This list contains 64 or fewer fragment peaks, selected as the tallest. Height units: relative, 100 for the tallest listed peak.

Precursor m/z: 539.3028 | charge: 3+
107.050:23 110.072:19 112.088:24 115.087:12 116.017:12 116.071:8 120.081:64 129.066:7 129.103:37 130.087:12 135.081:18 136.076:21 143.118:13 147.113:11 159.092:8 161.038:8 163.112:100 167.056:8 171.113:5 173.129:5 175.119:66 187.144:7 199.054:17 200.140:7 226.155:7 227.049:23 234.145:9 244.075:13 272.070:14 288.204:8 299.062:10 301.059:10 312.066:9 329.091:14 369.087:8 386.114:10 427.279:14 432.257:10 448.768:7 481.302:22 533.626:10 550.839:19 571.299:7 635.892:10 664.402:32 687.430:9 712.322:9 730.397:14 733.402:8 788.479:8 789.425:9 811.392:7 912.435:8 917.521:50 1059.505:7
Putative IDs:
* C(+39.99)QGGLRGVTFLLRR: moderate
Precursor neutral mass: 1614.887 Da
Annotation:
112.088	imm. R-17
116.017	a1
120.081	imm. F
143.118	int(GL-28)
171.113	int(GL)
175.119	y1
244.075	a2
272.070	b2
312.066	b3-17
329.091	b3
369.087	b4-17
386.114	b4
427.279	y3-17
481.302	y8^2
533.626	p-17^3
550.839	y9-17^2
635.892	y11-17^2
664.402	y12-17^2
687.430	y5-17
712.322	b7
788.479	y6-17
811.392	b8
912.435	b9
1059.505	b10

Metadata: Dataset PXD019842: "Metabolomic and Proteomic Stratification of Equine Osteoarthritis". Source species: Equus caballus. Conditions of this sample: material: synovial fluid; extract: native (no depletion). The proteins had been digested by trypsin. Instrument of acquisition: Q Exactive.